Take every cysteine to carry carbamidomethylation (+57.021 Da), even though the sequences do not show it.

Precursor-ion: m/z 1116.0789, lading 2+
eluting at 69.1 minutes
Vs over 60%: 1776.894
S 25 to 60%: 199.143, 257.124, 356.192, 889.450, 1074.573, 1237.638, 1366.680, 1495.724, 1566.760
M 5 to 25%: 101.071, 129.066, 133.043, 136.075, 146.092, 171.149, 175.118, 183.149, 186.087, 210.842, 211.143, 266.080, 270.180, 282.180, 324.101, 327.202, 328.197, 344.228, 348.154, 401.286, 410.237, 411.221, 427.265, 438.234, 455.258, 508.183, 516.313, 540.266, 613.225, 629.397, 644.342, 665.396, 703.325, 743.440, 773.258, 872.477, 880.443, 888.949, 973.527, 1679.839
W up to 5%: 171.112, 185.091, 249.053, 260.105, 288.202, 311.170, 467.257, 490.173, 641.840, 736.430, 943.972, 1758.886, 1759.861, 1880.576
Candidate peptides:
- VVAGQPLAEEYTTENLDLIR (99%)
Calculated mass: 2230.1481 Da
Explained intensity: 82%
Bond coverage: 18 of 19
Neutral mass: 2230.143 Da
Residues the ladder does not order: none
Fragment matches:
ion	m/z
immonium Q	101.071
int. AG	129.066
immonium Y	136.075
int. VA	171.112
a2	171.149
y1	175.118
int. PL-CO	183.149
int. GQ	186.087
b2	199.143
int. PL	211.143
int. AGQ	257.124
b3	270.180
int. PLA	282.180
y2	288.202
b4	327.202
int. VAGQ	356.192
y3	401.286
int. QPLA	410.237
int. PLAE	411.221
a5	427.265
b5-NH3	438.234
b5	455.258
y4	516.313
int. PLAEE	540.266
y5	629.397
b7	665.396
int. PLAEEY	703.325
b8	736.430
y6	743.440
y7	872.477
y15-NH3++	880.443
y15++	888.949
y15++ isotope	889.450
y16-H2O++	943.972
y8	973.527
y9	1074.573
y10	1237.638
y11	1366.680
y12	1495.724
y13	1566.760
y14	1679.839
y15-H2O	1758.886
y15-NH3	1759.861
y15	1776.894

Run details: This one is from Actinia fragacea. Recorded for this sample: material: nematocysts; extract: SDT buffer protein extract, trypsin digest. Proteolysis: trypsin. Source instrument: Q Exactive HF.